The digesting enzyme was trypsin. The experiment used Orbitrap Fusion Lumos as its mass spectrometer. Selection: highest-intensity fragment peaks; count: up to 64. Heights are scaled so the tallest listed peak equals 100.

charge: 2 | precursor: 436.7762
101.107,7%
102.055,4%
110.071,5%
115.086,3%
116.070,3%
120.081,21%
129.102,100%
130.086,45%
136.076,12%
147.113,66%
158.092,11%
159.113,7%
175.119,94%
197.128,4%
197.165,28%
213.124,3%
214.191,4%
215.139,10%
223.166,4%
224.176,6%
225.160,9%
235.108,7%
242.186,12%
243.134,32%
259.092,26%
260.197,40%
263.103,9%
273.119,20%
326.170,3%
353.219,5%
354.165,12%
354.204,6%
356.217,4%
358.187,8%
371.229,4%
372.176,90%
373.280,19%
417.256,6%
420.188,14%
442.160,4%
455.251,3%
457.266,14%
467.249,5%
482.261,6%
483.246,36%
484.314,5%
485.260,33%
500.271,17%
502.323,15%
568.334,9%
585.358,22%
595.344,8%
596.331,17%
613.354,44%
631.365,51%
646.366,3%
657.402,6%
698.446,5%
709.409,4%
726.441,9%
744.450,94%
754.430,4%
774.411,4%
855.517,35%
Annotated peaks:
101.107  a(1)
102.055  immonium E
129.102  y(1)-18
130.086  y(1)-17
147.113  y(1)
214.191  a(2)
215.139  LE-28 internal
224.176  b(2)-18
225.160  b(2)-17
242.186  b(2)
243.134  LE internal
259.092  EE internal
260.197  y(2)
353.219  b(3)-18
354.165  LEE-18 internal
354.204  b(3)-17
356.217  EIL internal
371.229  b(3)
372.176  LEE internal
373.280  y(3)
482.261  b(4)-18
483.246  b(4)-17
484.314  y(4)-18
485.260  LEEI internal
500.271  b(4)
502.323  y(4)
585.358  a(5)
595.344  b(5)-18
596.331  b(5)-17
613.354  b(5)
631.365  y(5)
698.446  a(6)
709.409  b(6)-17
726.441  b(6)
744.450  y(6)
Proposed peptide: KLEEILK [very high]
Chemical formula: C40H73N9O12 | Matched intensity: 71% | Bonds covered: 6 of 6 | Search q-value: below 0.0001 | Order taken from the database: none